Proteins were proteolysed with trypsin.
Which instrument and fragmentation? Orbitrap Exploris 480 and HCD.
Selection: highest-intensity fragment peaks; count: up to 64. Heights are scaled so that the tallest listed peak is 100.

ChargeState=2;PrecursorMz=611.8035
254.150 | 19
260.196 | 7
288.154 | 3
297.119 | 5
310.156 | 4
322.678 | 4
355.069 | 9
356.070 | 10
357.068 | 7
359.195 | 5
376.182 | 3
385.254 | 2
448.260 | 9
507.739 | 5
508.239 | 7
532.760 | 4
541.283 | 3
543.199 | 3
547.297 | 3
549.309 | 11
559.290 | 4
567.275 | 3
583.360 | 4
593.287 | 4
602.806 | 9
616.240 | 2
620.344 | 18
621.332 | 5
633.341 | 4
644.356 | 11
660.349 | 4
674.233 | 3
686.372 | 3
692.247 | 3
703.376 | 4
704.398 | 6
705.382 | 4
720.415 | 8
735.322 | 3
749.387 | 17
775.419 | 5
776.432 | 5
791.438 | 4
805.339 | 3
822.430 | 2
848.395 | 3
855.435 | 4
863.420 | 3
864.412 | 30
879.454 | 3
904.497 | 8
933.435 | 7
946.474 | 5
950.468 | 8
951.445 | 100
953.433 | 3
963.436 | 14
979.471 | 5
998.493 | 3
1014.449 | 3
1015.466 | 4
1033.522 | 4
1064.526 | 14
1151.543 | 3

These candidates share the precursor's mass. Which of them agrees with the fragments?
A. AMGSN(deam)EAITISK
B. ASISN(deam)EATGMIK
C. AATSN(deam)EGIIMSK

Answer: B (ASISN(deam)EATGMIK). For the b and y ions, the match counts are 1 for A, 11 for B and 2 for C.

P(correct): 99%
Fragment ions: 951.45 is y9 | 864.41 is y8 | 254.15 is b3-H2O | 620.34 is y6 | 749.39 is y7 | 1064.53 is y10 | 549.31 is y5 | 448.26 is y4 | 602.81 is parent-H2O 2+ | 260.20 is y2 | 933.44 is y9-H2O | 359.20 is b4 | 532.76 is y10 2+ | 1151.54 is y11 | 567.28 is y11-H2O 2+ | 288.15 is int SIS